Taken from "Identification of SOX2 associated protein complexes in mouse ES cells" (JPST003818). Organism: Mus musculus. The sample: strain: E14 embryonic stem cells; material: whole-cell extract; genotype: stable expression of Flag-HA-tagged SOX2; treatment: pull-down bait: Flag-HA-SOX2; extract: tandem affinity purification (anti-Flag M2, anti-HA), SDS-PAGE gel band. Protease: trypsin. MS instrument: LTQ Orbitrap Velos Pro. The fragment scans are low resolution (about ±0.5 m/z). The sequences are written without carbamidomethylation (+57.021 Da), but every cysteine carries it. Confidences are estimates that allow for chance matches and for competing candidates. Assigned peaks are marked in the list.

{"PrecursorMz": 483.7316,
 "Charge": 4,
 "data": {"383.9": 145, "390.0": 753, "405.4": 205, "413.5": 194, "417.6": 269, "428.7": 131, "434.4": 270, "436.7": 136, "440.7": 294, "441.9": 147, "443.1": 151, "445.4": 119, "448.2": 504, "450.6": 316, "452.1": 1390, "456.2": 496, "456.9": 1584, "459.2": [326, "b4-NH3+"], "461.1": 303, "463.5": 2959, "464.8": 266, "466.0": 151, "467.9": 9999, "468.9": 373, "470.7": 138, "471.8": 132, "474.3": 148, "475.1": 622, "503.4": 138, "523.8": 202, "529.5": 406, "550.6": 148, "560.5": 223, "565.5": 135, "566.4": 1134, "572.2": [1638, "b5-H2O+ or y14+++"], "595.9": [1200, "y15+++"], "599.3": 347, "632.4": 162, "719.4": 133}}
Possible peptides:
- M(ox)AQENPKM(ox)HNSEISKR, probability 0.90
PTMs: oxidation on M1 and oxidation on M8 | Calculated mass: 1930.8989 Da | Mass error: -0.8 ppm | Share of listed intensity explained: 11% | Observed mass: 1930.897 Da